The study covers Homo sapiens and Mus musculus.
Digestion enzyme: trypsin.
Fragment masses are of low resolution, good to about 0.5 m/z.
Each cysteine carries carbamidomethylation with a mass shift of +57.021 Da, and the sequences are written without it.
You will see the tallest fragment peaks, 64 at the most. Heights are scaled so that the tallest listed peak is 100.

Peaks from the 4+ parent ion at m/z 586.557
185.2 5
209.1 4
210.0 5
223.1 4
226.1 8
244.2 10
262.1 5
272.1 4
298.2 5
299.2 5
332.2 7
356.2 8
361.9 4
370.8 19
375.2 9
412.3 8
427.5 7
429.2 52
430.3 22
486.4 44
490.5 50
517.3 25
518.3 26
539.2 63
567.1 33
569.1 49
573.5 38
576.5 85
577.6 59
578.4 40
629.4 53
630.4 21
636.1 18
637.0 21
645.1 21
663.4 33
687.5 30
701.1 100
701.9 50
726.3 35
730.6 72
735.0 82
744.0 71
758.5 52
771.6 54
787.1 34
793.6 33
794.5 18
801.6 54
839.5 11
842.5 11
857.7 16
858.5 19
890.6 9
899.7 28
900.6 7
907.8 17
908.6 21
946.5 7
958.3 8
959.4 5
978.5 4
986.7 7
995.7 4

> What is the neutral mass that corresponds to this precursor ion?
The m/z less the proton mass (1.00728), all multiplied by 4, is 2342.199 Da.

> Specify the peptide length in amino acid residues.
The peptide is 23 residues long.

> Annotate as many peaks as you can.
223.1 y4++; 486.4 y9++; 735.0 y15++; 490.5 y15+++; 907.8 y18++ +VMD; 629.4 b6; 946.5 b9 +MDA; 573.5 b11++ +KA; 744.0 b15++; 978.5 b20++; 839.5 y8-H2O; 857.7 y17++ or y8; 630.4 b6 iso1

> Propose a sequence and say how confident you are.
TISPMVMDAKAVAGNISDPGLQK [99%]

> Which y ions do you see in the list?
y4, y9, y15 and y18.

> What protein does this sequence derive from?
Vinculin (VCL, P18206, Homo sapiens), residues 793 to 815; the same sequence is also encoded elsewhere (other genes: 1).